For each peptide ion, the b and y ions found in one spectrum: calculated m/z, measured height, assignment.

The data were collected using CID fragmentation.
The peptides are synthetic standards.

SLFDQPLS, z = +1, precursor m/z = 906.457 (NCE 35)
316.1867	13	y3
348.1918	8	b3
444.2453	7	y4
463.2187	12	b4
559.2722	4	y5
591.2773	100	b5
688.3301	7	b6
706.3406	13	y6
801.4141	51	b7

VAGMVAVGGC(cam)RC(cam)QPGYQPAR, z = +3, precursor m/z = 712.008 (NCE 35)
228.1343	3	b3
343.2088	4	y3
359.1747	8	b4
394.7061	9	y7 2+
458.2432	11	b5
458.7354	3	y8 2+
471.2674	4	y4
529.2803	16	b6
538.7507	3	y9 2+
609.7806	2	b12 2+
616.8013	7	y10 2+
628.3487	23	b7
634.3307	3	y5
673.8099	15	b13 2+
685.3702	10	b8
691.3522	6	y6
696.8166	5	y11 2+
725.3273	29	y12 2+
742.3916	2	b9
750.8470	2	b15 2+
753.8381	99	y13 2+
788.4050	29	y7
803.3723	50	y14 2+
832.3787	5	b16 2+
838.8909	100	y15 2+
888.4250	60	y16 2+
896.4080	8	b17 2+
902.4222	2	b10
916.4636	5	y8
953.9453	3	y17 2+
980.4529	1	b19 2+
982.4560	40	y18 2+
1017.9745	4	y19 2+
1058.5234	2	b11
1076.4941	2	y9
1346.6125	3	b13

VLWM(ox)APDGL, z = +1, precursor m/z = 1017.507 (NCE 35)
401.2031	19	y4
472.2402	27	y5
546.2745	16	b4
617.3116	100	b5
619.2756	18	y6
714.3643	3	b6
805.3549	41	y7
829.3913	19	b7
886.4128	19	b8

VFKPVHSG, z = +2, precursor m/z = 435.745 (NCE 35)
163.0713	9	y2
247.1441	48	b2
300.1302	8	y3
312.6768	51	y6 2+
354.7132	48	b6 2+
375.2391	6	b3
386.2110	42	y7 2+
398.2292	37	b7 2+
399.1987	5	y4
496.2514	91	y5
571.3602	9	b5
624.3464	100	y6
708.4191	19	b6
771.4148	10	y7
795.4512	1	b7

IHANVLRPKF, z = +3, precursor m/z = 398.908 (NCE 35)
166.0863	29	y1
251.1503	37	b2
322.1874	5	b3
380.2474	4	y6 2+
391.2340	5	y3
436.2303	2	b4
437.2689	5	y7 2+
472.7874	100	y8 2+
515.3195	45	b9 2+
535.2987	5	b5
541.3169	41	y9 2+
547.3351	5	y4
660.4191	9	y5
759.4875	4	y6
804.4839	2	b7

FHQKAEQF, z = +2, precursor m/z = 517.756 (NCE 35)
166.0863	7	y1
285.1346	100	b2
294.1448	8	y2
371.1876	4	b6 2+
413.1932	25	b3
423.1874	4	y3
435.2169	43	b7 2+
444.2221	72	y7 2+
494.2245	15	y4
541.2881	7	b4
612.3253	4	b5
622.3195	18	y5
741.3679	21	b6
750.3781	76	y6
869.4265	8	b7
887.4370	2	y7

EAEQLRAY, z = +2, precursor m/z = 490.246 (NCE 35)
182.0812	32	y1
201.0870	3	b2
253.1183	34	y2
325.6847	6	y5 2+
330.1296	4	b3
390.2060	17	y6 2+
399.7089	7	b7 2+
409.2194	100	y3
458.1881	7	b4
522.3035	47	y4
571.2722	7	b5
650.3621	17	y5
727.3734	12	b6
779.4046	9	y6
798.4105	11	b7

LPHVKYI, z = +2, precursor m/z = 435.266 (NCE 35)
132.1019	3	y1
211.1441	2	b2
295.1652	2	y2
330.1974	100	y5 2+
348.2030	1	b3
369.7185	9	b6 2+
378.7238	16	y6 2+
423.2602	2	y3
522.3286	2	y4
575.3664	1	b5
659.3875	6	y5
738.4297	5	b6
756.4403	2	y6

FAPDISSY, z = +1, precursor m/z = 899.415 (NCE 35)
431.1925	3	b4
469.2293	1	y4
544.2766	22	b5
631.3086	11	b6
681.3090	100	y6
718.3406	11	b7
752.3461	1	y7

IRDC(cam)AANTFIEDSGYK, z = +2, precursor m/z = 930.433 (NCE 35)
310.1761	5	y2
367.1976	8	y3
385.2194	8	b3
454.2296	61	y4
545.2501	5	b4
569.2566	24	y5
616.2872	5	b5
646.3086	3	b11 2+
687.3243	11	b6
698.2991	26	y6
775.8488	3	b14 2+
795.8407	8	y14 2+
801.3672	16	b7
811.3832	21	y7
857.3805	11	b15 2+
873.8912	8	y15 2+
902.4149	21	b8
958.4517	11	y8
1049.4833	24	b9
1059.4993	11	y9
1162.5674	47	b10
1173.5422	11	y10
1244.5793	11	y11
1291.6100	37	b11
1315.6165	5	y12
1406.6368	100	b12
1475.6471	13	y13
1493.6689	11	b13
1550.6904	16	b14
1590.6741	8	y14
1713.7537	16	b15

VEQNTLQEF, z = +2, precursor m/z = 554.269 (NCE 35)
166.0863	15	y1
229.1183	2	b2
295.1288	15	y2
357.1768	5	b3
423.1874	60	y3
471.2198	64	b4
536.2715	100	y4
572.2675	32	b5
637.3192	7	y5
685.3515	62	b6
751.3621	6	y6
813.4101	37	b7
879.4207	4	y7
942.4527	37	b8

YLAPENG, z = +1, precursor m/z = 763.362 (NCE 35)
319.1248	1	y3
416.1776	100	y4
487.2147	32	y5
574.2871	4	b5
688.3301	7	b6